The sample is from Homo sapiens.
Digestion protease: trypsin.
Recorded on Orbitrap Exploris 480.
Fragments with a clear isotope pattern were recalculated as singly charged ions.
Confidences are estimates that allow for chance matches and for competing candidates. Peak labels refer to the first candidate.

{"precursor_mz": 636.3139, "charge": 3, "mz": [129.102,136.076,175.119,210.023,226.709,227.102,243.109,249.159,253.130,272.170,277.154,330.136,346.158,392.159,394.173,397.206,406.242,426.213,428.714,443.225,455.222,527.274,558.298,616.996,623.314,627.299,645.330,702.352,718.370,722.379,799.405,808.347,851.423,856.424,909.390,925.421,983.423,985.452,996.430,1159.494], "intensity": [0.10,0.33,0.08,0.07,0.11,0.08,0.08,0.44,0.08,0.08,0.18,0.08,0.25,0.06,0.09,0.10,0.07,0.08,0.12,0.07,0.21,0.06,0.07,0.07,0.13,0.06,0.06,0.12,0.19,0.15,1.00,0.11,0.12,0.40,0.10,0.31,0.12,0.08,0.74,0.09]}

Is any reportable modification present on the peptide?
No.

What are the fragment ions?
m/z 175.119: y(1) +R
m/z 272.170: y(2) +P
m/z 558.298: y(5) +SQA
m/z 645.330: y(6) +S
m/z 702.352: y(7) +G
m/z 799.405: y(8) +P
m/z 856.424: y(9) +G
m/z 428.714: y(9) 2+
m/z 455.222: b(5)
m/z 623.314: b(7) +PA
m/z 722.379: b(8) +V
m/z 851.423: b(9) +E
m/z 397.206: internal-PAVE

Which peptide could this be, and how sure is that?
PSQAAPAVEAEGPGSSQAPR, 99%

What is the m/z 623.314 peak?
You are looking at b(7) at m/z 623.314, which corresponds to the first 7 residues (PSQAAPA), charge 1+.

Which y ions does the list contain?
y1, y2, y5, y6, y7, y8 and y9.

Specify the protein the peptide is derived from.
Alpha-taxilin (TXLNA, P40222), residues 34 to 53.